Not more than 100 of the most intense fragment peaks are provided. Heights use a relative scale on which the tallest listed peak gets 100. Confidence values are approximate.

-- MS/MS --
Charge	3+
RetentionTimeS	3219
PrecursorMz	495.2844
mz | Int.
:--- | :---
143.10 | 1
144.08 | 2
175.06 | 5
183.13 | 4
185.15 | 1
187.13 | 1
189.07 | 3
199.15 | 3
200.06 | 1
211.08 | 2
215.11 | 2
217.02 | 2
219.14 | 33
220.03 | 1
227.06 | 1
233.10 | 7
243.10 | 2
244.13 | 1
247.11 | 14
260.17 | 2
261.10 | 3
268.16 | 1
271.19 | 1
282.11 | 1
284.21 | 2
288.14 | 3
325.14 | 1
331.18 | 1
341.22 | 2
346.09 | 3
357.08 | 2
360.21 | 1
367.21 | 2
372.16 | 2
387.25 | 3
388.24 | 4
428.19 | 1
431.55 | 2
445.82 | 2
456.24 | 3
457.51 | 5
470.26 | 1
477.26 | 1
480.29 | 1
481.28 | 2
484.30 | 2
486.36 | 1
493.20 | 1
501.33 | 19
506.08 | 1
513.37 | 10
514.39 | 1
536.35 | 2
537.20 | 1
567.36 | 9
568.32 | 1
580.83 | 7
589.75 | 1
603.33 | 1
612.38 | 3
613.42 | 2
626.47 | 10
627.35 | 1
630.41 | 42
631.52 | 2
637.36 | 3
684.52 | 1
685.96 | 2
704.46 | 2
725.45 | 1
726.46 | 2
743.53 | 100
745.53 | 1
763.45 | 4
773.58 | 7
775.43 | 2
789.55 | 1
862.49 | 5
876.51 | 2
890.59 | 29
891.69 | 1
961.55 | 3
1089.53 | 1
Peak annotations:
ion	m/z
a2	183.13
b2	211.08
y6^2	388.24
y8^2	481.28
y9-18^2	536.35
y4	567.36
y4 iso1	568.32
y10^2	580.83
y11^2	637.36
y5	704.46
b8-17	763.45
y7	862.49
y8	961.55
Best match: LPLAQVSAHPWVR[Label:13C(6)15N(4)]
Confidence: 90%
Molecular formula: C63[13C]6H108N16[15N]4O16
Theoretical neutral mass: 1482.8335 Da
Precursor mass error: -1.4 ppm
Share of listed intensity explained: 12%
Backbone bonds with an ion: 7 of 12
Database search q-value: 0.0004
Observed mass: 1482.831 Da
Order not fixed by the main ion series: L1-P2, A4-Q5, P10-R13

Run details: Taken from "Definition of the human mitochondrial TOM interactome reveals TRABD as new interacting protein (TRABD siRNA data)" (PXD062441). The analysed material came from Homo sapiens. Sample conditions: strain: HEK293 Flp-In T-REx; material: whole cell lysate; medium: SILAC DMEM high glucose with 10% dialyzed FBS; time: 72 h after siRNA transfection; silac mix: TRABD siRNA versus non-targeting siRNA. Enzyme used for proteolysis: trypsin. Acquisition details: instrument Orbitrap Ascend, fragmentation HCD. Fragment tolerance: 0.5 m/z.